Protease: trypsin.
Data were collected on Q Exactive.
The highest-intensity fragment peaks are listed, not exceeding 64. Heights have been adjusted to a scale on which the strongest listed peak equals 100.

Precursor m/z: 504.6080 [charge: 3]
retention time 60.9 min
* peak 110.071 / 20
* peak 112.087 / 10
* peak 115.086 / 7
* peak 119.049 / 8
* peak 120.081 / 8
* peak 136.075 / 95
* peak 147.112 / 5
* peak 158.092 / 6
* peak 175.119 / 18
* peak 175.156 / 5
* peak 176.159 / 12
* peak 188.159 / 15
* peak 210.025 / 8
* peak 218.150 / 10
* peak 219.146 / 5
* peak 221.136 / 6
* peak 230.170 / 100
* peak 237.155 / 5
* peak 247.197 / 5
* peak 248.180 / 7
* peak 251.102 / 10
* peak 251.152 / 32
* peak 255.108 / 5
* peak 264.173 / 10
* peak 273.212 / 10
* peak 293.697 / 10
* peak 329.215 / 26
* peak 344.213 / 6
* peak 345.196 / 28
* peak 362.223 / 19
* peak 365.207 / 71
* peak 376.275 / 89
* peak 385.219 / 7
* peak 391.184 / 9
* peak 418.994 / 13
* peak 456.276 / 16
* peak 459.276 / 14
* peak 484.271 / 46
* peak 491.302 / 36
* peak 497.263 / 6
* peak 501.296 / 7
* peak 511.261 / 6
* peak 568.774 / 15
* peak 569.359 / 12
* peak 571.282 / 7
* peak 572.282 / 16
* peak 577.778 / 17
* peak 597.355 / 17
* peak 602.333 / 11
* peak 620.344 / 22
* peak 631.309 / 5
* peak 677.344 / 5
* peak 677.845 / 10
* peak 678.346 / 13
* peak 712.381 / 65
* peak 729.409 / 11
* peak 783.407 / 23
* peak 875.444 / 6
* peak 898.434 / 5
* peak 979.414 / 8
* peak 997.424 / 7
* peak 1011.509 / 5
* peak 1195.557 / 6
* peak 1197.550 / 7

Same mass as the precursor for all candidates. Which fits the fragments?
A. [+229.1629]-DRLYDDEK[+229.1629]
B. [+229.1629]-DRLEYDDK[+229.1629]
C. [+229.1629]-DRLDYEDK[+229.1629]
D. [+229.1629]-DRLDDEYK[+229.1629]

Result: C, [+229.1629]-DRLDYEDK[+229.1629]. In terms of matched b and y ions, the counts are 8 for A, 9 for B, 13 for C and 10 for D.

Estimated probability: 0.99
Identified fragments:
112.087	immonium R-NH3
136.075	immonium Y
230.170	intact tag
251.152	b2++
345.196	b1+
365.207	b4++
376.275	y1+
385.219	RLD internal
484.271	b2-NH3+
491.302	y2+
501.296	b2+
511.261	b6++
568.774	b7++
597.355	b3-NH3+
602.333	y3-H2O+
620.344	y3+
712.381	b4-NH3+
729.409	b4+
783.407	y4+
875.444	b5-NH3+
898.434	y5+
1011.509	y6+